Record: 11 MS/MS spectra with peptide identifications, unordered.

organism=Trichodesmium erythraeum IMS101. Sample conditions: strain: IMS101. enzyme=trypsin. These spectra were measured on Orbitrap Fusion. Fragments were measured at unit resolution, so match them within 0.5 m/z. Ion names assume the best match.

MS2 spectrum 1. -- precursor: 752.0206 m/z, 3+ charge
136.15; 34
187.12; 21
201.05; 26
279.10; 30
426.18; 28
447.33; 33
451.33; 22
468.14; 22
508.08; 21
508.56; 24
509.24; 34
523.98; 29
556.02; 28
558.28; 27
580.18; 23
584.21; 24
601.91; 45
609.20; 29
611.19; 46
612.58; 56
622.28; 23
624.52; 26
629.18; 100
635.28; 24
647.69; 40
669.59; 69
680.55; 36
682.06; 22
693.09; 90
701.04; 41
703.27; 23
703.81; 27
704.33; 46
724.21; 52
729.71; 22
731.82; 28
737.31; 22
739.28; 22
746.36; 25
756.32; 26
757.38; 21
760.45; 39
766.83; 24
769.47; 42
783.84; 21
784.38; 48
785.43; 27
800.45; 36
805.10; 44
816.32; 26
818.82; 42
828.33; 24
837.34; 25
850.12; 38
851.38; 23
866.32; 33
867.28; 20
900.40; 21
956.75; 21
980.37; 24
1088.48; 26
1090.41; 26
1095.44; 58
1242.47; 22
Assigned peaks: 509.24 (y4), 622.28 (y5), 866.32 (y7), 980.37 (y8), 693.09 (y13 2+), 756.32 (b8), 609.20 (b13 2+), 739.28 (b8-NH3), 851.38 (b9-H2O), 746.36 (parent-H2O 3+), 136.15 (imm. Y), 867.28 (y7 13C)
Top hit: QGKGGNDVISGFGGNDELYGNR, 90%
Calculated mass: 2253.0410 Da

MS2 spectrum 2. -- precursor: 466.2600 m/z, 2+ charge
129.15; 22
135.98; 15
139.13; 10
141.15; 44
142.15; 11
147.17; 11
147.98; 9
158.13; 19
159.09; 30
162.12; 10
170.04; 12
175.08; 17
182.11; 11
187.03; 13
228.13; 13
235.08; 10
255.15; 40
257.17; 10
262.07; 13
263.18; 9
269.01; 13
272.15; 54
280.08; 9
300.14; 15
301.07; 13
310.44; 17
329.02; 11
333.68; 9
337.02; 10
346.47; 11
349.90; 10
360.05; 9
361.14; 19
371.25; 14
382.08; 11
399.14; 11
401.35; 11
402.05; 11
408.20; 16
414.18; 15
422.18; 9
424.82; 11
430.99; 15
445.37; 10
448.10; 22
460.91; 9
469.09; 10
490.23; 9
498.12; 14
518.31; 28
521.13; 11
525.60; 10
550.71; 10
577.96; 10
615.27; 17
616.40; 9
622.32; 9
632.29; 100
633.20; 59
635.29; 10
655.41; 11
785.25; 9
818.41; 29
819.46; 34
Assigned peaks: 175.08 (y1), 371.25 (y3), 518.31 (y4), 632.29 (y5), 818.41 (y6), 300.14 (b2), 414.18 (b3), 255.15 (y2-NH3), 615.27 (y5-NH3), 272.15 (y2 or a2), 159.09 (imm. W), 616.40 (y5-NH3 13C)
Top hit: IWNFVPR, 99%
Calculated mass: 930.5076 Da
Source protein: Sulphate transporter (Tery_1058, Q116Z5)

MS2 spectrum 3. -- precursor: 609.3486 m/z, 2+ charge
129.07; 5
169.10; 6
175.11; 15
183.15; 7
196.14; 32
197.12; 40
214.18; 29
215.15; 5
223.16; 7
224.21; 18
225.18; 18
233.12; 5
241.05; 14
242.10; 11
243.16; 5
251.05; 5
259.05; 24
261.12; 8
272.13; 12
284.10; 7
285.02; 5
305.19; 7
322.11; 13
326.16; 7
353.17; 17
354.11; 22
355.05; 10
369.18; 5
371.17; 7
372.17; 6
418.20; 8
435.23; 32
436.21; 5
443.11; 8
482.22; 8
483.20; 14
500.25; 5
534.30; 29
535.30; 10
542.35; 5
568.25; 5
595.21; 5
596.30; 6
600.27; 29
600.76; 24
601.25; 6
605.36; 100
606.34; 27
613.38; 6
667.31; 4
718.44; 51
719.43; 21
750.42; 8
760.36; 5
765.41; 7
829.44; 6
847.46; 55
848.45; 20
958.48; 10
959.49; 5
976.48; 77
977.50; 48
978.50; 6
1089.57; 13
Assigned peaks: 175.11 (y1), 322.11 (y2), 435.23 (y3), 534.30 (y4), 605.36 (y5), 718.44 (y6), 847.46 (y7), 976.48 (y8), 1089.57 (y9), 242.10 (b2), 371.17 (b3), 500.25 (b4), 613.38 (b5), 305.19 (y2-NH3), 418.20 (y3-NH3), 829.44 (y7-H2O), 958.48 (y8-H2O), 224.21 (b2-H2O), 353.17 (b3-H2O), 354.11 (b3-NH3), 482.22 (b4-H2O), 483.20 (b4-NH3), 595.21 (b5-H2O), 596.30 (b5-NH3), 667.31 (b6-NH3), 765.41 (b7-H2O), 214.18 (a2), 600.27 (parent-H2O 2+), 436.21 (y3 13C), 535.30 (y4 13C), 606.34 (y5 13C), 719.43 (y6 13C), 848.45 (y7 13C), 977.50 (y8 13C)
Top hit: QLEEIAVIFR, 99%
Calculated mass: 1216.6816 Da
Source protein: Methylthioribose-1-phosphate isomerase (mtnA, Q113K5)

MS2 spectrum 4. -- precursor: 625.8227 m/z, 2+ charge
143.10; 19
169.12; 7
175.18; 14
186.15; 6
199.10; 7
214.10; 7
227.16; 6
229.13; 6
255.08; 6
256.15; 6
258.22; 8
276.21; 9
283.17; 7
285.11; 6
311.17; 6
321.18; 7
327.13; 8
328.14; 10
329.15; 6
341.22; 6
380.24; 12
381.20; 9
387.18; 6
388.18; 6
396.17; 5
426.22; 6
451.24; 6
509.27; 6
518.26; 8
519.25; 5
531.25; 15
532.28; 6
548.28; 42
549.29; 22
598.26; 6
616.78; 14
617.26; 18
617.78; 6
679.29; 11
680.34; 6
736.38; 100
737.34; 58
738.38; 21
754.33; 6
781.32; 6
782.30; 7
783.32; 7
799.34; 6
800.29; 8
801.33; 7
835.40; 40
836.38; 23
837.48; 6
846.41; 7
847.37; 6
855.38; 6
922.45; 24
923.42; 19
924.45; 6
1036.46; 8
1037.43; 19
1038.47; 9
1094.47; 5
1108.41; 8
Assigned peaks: 175.18 (y1), 451.24 (y3), 548.28 (y4), 679.29 (y5), 736.38 (y6), 835.40 (y7), 922.45 (y8), 1036.46 (y9), 143.10 (b2), 214.10 (b3), 328.14 (b4), 799.34 (b9), 321.18 (y2-NH3), 531.25 (y4-NH3), 311.17 (b4-NH3), 781.32 (b9-H2O), 782.30 (b9-NH3), 186.15 (a3), 387.18 (a5), 617.26 (parent-NH3 2+), 532.28 (y4-NH3 13C), 737.34 (y6 13C), 836.38 (y7 13C)
Top hit: AAANSVGMPLYR isolated at M+1, 90%
Calculated mass: 1248.6285 Da

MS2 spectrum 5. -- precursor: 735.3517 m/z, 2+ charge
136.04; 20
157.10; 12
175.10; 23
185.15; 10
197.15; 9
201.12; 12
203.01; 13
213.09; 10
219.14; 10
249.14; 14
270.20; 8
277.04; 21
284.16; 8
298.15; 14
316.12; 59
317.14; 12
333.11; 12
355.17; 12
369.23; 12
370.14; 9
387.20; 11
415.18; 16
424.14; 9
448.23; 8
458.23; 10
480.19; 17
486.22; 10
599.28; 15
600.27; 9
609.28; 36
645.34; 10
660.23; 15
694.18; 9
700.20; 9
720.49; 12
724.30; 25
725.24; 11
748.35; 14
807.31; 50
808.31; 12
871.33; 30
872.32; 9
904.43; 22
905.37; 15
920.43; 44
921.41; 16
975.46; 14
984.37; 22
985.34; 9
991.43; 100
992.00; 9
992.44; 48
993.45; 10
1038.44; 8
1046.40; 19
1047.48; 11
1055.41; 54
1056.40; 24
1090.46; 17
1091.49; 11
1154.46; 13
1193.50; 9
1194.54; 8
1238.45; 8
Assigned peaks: 175.10 (y1), 333.11 (y3), 480.19 (y4), 609.28 (y5), 724.30 (y6), 871.33 (y7), 984.37 (y8), 1055.41 (y9), 1154.46 (y10), 203.01 (b2), 316.12 (b3), 415.18 (b4), 486.22 (b5), 599.28 (b6), 1194.54 (b11), 157.10 (y1-H2O), 1038.44 (y9-NH3), 298.15 (b3-H2O), 387.20 (a4), 458.23 (a5), 725.24 (y6 13C), 872.32 (y7 13C), 985.34 (y8 13C), 1056.40 (y9 13C)
Top hit: SDLVAIM(+15.99)DEFGTR, 99%
Calculated mass: 1468.6868 Da
Source protein: ABC-1 (Tery_3296, Q10ZC0)

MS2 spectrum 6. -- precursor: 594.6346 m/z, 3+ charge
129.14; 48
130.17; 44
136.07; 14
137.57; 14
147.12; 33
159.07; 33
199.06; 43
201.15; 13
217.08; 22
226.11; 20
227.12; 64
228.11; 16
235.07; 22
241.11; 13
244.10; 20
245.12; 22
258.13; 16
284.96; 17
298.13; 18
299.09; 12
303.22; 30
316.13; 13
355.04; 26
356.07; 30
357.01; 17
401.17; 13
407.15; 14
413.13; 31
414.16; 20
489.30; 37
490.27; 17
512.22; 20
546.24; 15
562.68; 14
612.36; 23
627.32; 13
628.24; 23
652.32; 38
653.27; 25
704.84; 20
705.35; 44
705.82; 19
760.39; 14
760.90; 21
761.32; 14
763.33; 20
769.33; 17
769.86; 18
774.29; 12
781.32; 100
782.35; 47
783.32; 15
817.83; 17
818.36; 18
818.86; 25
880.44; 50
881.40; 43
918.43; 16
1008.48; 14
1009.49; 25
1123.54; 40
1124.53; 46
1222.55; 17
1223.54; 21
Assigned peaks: 147.12 (y1), 303.22 (y3), 489.30 (y4), 652.32 (y5), 781.32 (y6), 880.44 (y7), 1008.48 (y8), 1123.54 (y9), 562.68 (y9 2+), 1222.55 (y10), 705.35 (y11 2+), 769.86 (y12 2+), 817.83 (y13 2+), 245.12 (b2), 774.29 (b6), 818.86 (b13 2+), 129.14 (y1-H2O), 763.33 (y6-H2O), 227.12 (b2-H2O), 356.07 (b3-H2O), 217.08 (a2), 136.07 (imm. Y), 159.07 (imm. W), 782.35 (y6 13C)
Top hit: FPEWVDKVEYWGVK, 99%
Calculated mass: 1780.8825 Da
Source protein: Protein tyrosine phosphatase (Tery_3848, Q10XY4)

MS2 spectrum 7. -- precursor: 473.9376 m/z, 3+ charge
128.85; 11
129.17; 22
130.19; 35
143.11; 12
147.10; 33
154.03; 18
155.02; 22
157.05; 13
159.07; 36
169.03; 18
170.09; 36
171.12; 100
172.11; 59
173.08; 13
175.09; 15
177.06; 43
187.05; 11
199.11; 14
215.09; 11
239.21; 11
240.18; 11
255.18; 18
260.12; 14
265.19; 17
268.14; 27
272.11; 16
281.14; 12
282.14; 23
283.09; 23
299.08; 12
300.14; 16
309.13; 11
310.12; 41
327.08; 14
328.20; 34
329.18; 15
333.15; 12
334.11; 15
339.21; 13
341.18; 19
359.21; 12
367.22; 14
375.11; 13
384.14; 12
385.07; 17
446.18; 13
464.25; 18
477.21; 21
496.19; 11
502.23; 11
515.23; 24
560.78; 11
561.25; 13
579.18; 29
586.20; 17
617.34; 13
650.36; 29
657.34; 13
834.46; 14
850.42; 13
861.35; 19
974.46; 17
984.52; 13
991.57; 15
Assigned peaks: 147.10 (y1), 260.12 (y2), 991.57 (y8), 496.19 (y8 2+), 560.78 (y9 2+), 617.34 (y10 2+), 300.14 (b2), 129.17 (y1-H2O), 282.14 (b2-H2O), 272.11 (a2), 159.07 (imm. W)
Top hit: WLETTRPYLLK, 90%
Calculated mass: 1418.7922 Da

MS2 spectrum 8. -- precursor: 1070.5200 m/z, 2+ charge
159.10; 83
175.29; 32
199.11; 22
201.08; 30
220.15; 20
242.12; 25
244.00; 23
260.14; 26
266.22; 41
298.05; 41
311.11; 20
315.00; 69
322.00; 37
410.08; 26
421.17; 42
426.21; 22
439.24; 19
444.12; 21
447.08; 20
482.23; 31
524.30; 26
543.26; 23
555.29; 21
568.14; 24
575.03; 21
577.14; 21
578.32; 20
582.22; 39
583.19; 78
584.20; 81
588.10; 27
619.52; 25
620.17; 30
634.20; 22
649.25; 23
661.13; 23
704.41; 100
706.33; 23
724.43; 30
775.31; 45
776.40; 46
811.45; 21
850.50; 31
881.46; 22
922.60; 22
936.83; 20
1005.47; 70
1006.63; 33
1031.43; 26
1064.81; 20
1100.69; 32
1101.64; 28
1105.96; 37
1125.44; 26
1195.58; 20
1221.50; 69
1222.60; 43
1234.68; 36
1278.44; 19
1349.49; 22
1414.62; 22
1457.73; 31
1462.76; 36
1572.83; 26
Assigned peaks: 175.29 (y1), 322.00 (y2), 421.17 (y3), 704.41 (y5), 775.31 (y6), 922.60 (y7), 159.10 (imm. W)
Top hit: GIWQELQSEFM(+15.99)APWVFR, 90%
Calculated mass: 2139.0248 Da
Source protein: Nuclease (SNase-like) (Tery_0881, Q117P1)

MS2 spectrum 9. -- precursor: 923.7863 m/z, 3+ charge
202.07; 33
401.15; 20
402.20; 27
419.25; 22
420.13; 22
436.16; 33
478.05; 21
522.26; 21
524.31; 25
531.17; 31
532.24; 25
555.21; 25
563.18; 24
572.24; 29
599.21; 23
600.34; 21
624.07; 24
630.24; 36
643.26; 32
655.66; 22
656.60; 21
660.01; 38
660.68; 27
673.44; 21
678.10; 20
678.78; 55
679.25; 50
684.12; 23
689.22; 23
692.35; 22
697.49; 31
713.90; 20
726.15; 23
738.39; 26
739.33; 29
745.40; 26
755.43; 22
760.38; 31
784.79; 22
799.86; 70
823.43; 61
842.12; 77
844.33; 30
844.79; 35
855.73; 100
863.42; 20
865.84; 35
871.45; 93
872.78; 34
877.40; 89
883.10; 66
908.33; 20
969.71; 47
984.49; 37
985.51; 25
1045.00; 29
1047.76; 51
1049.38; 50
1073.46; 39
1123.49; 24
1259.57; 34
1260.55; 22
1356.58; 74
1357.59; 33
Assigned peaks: 436.16 (y4), 877.40 (y8), 1049.38 (y10), 1259.57 (y12), 630.24 (y12 2+), 1356.58 (y13), 678.78 (y13 2+), 799.86 (y15 2+), 202.07 (b2), 402.20 (b4), 531.17 (b5), 745.40 (b7), 844.33 (b8), 419.25 (y4-NH3), 1260.55 (y12 13C), 1357.59 (y13 13C)
Top hit: SNEAEITVEVVNQPPIATPDNDSTTK, 90%
Calculated mass: 2768.3352 Da
Source protein: Hemolysin-type calcium-binding region (Tery_3470, Q10YW4)

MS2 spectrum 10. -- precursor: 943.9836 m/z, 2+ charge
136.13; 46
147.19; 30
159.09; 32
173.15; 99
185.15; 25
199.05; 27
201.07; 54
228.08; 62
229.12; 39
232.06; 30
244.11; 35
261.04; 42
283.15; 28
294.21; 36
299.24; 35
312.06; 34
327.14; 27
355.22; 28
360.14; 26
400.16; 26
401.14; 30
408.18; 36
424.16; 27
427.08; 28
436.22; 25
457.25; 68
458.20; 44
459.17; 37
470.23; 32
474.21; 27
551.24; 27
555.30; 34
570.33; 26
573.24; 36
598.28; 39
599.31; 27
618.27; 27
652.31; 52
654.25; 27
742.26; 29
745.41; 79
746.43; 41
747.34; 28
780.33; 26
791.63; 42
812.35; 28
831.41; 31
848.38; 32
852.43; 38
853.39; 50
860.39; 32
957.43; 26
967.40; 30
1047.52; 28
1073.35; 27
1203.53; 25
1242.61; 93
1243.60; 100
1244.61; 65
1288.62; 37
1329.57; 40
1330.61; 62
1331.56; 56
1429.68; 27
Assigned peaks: 745.41 (y6), 860.39 (y7), 1242.61 (y10), 1329.57 (y11), 228.08 (b2), 299.24 (b3), 742.26 (b7), 1243.60 (b11), 555.30 (y4-H2O), 573.24 (y4 or y9 2+), 159.09 (imm. W), 746.43 (y6 13C), 1244.61 (b11 13C)
Top hit: VQAC(+57.02)VSPVWDTAWVIR, 99%
Calculated mass: 1885.9509 Da
Source protein: Squalene-hopene cyclase (Tery_0727, Q118B5)

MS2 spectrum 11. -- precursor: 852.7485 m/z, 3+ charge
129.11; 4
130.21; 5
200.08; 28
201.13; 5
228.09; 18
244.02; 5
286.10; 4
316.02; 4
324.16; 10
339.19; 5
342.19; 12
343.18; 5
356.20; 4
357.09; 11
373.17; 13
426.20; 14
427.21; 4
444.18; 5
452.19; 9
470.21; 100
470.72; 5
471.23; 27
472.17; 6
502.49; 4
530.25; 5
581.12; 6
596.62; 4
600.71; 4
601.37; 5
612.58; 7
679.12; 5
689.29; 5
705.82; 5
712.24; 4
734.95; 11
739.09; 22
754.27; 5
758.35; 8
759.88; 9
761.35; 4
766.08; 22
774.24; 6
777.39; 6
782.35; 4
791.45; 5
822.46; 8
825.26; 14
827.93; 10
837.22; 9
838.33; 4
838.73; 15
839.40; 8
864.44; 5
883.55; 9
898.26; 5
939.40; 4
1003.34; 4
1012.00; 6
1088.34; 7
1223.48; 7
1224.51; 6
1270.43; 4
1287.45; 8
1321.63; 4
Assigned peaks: 373.17 (y3), 470.21 (y4), 1003.34 (y9), 228.09 (b2), 357.09 (b3), 444.18 (b4), 827.93 (b14 2+), 129.11 (y1-H2O), 356.20 (y3-NH3), 339.19 (b3-H2O), 426.20 (b4-H2O), 782.35 (b7-H2O), 200.08 (a2), 452.19 (y4-H2O or y8 2+)
Top hit: NLESIDKPIYNHETGM(+15.99)IDPPEK, 90%
Calculated mass: 2555.2214 Da
Source protein: phosphoribulokinase (Tery_3654, Q10YF7)